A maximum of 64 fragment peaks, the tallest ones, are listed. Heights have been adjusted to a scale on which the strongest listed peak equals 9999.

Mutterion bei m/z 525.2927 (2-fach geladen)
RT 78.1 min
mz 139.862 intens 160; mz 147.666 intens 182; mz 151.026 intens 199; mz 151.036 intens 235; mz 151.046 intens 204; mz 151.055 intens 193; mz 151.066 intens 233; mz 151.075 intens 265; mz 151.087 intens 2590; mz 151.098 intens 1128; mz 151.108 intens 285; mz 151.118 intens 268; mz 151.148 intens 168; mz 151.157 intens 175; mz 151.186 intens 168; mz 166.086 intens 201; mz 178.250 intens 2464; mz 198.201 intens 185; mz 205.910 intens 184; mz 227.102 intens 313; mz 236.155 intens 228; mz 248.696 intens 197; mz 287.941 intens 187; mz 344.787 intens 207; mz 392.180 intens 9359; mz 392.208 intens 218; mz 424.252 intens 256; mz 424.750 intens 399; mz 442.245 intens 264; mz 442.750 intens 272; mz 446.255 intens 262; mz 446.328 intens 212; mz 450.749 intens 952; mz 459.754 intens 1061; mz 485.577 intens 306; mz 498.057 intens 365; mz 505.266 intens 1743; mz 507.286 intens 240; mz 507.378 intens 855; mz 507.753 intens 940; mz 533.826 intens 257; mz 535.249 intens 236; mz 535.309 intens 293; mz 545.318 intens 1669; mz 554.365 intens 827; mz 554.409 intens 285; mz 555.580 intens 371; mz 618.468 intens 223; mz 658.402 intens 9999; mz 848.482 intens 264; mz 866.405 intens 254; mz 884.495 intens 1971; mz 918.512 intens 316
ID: RAAFVLPEF, confident
Modifications: none | Precursor error: +0.3 ppm | Explained intensity: 56% | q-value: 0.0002 | Protein: Spermidine synthase (SRM, P19623) | Residues: 285-293 | Taxon: Homo sapiens | Observed mass: 1048.571 Da | Order not shown by the fragments: R1-V5, P7-E8
Assigned peaks: y1 = 166.086; PE internal = 227.102; y3 = 392.180; b8 2+ = 442.750; y4 = 505.266; b5 = 545.318; b6 = 658.402; b8 = 884.495

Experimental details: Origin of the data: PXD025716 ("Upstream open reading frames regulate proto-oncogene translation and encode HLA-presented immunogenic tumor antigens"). Derived from Homo sapiens. Sample conditions: material: CD34-enriched hematopoietic progenitor cells from mobilized blood; clinical group: benign (no hematological malignancy); extract: HLA class I peptides (W6/32 immunoaffinity); method: nano-LC-MS/MS, Orbitrap Fusion Lumos, CID, positive. No enzymatic digestion preceded the measurement of these peptides. The fragmentation method was CID.